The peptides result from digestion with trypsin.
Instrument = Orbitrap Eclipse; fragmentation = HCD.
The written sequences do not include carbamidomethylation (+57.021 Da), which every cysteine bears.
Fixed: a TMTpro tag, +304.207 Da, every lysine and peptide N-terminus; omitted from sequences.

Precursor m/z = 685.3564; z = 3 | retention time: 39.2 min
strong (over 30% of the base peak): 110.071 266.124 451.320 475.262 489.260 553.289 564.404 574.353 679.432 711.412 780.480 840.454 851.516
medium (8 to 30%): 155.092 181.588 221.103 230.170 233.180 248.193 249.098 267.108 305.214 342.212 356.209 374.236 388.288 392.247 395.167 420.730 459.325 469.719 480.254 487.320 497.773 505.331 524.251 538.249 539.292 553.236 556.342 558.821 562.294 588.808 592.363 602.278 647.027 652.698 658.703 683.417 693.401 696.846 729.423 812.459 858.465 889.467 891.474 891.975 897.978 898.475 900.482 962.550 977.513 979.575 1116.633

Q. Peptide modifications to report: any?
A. Yes. Present: phosphorylation on S3.

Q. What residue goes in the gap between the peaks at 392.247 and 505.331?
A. Difference 113.084, in line with leucine or isoleucine (L/I) (residue mass 113.084).

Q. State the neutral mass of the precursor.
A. Computed: 2053.047 Da. Method: (m/z − 1.00728) × 3.

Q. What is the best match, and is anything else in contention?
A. SIS[+79.9663]HEHQATDLK
Confidence in the match: very likely, 95%
Alternatives: nothing close

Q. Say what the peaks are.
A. {"y1": 451.320, "y2": 564.404, "y3": 679.432, "y4": 780.480, "y5": 851.516, "y6": 979.575, "y7": 1116.633, "y7^2": 558.821, "b1": 392.247, "b2": 505.331, "b5^2": 469.719, "b6^2": 538.249, "b7^2": 602.278, "y6-17": 962.550, "b2-18": 487.320, "b3-98": 574.353, "b4-98": 711.412, "b4-98^2": 356.209, "b5-98": 840.454, "b5-98^2": 420.730, "b6-98": 977.513, "b6-98^2": 489.260, "b7-98^2": 553.289, "b8-98^2": 588.808, "b10-98^2": 696.846, "prec-98^3": 652.698, "int HE-18": 249.098, "int HQ": 266.124, "int HE": 267.108, "int EHQ": 395.167, "imm. H": 110.071, "whole tag": 305.214}

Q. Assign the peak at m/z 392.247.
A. For m/z 392.247, the assignment is b1: the first residue (S), charge 1+.

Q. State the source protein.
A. GYF domain-containing protein (PF3D7_0604500, C6KSP3), residues 2798 to 2809.